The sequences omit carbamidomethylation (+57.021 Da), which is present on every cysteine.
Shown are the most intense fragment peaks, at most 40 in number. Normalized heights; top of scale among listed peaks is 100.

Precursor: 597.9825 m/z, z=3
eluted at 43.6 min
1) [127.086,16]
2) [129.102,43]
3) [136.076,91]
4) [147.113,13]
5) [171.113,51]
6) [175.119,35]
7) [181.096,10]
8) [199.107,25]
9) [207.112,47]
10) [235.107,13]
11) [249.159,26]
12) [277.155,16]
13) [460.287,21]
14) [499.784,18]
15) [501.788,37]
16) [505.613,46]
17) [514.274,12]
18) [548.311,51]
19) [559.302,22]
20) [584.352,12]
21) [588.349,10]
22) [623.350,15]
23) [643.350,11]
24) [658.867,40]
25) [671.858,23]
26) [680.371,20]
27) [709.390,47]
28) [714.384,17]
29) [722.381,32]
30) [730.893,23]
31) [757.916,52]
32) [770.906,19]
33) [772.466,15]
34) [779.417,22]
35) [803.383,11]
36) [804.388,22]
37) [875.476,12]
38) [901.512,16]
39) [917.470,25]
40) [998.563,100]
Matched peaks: no assignments
Candidate peptides: no peptide assigned

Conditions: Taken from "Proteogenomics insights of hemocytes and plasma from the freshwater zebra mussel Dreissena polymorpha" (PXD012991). The sample material stems from Dreissena polymorpha. The digestion used trypsin. Tandem mass spectra were obtained on Q Exactive.